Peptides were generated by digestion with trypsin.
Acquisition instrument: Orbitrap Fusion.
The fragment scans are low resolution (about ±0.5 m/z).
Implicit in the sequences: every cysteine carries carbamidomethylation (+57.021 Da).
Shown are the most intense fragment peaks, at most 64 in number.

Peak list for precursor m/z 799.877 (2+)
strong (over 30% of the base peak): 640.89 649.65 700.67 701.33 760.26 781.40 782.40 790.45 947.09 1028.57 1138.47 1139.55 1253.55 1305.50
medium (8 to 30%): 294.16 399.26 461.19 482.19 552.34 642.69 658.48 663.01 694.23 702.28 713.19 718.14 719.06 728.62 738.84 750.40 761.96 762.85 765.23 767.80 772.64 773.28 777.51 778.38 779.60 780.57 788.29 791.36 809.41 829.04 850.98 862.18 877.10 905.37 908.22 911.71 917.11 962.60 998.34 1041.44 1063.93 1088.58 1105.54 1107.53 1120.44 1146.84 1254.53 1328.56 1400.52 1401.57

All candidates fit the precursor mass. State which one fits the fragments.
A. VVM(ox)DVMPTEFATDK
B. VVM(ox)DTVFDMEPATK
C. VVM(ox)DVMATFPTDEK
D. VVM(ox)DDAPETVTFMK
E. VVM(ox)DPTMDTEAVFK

Option E. Ion types: b and y; matched: 8 for A, 7 for B, 9 for C, 6 for D and 13 for E.

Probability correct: 99%
Peak annotations: y2 294.16; b4 461.19; y6 694.23; y12(2+) 700.67; y13(2+) 750.40; y7 809.41; b8 905.37; y9 1041.44; y10-18 1120.44; y10 1138.47; y10 13C 1139.55; y11 1253.55; y11 13C 1254.53; b12 1305.50; y12 1400.52; y12 13C 1401.57